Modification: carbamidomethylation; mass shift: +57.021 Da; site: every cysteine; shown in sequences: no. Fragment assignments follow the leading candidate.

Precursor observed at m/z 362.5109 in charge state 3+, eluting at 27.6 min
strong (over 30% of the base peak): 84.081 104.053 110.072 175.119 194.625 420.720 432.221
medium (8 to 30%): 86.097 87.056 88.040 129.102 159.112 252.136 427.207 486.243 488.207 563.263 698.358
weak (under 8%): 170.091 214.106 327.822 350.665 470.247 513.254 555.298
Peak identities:
immonium K-NH3 84.081
a1+ 87.056
immonium D 88.040
immonium M 104.053
immonium H 110.072
y1+ 175.119
y3++ 214.106
y7++ 420.720
y3+ 427.207
y8++ 486.243
y4+ 555.298
What it could be:
1. NMDAVKHDR (0.99)
Monoisotopic mass: 1084.5084 Da
Precursor mass error: +2.3 ppm
Cleavages seen: 5 of 8
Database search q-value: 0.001
Protein match: Cobalamin ABC transporter, periplasmic (PP_2418, Q88K73)
Position in protein: 323-331
Taxon: Pseudomonas putida
Measured neutral mass: 1084.511 Da
Stretches of unproven order: D3-V5, H7-D8

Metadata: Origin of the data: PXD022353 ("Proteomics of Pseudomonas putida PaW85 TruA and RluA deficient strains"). The biological material was derived from Pseudomonas putida KT2440. Recorded for this sample: strain: PaW85 (KT2440 isogenic); material: whole cells; genotype: wild type; medium: M9 glucose + casamino acids; time: mid-log phase. Cleaved with trypsin. Spectra were acquired on LTQ Orbitrap XL.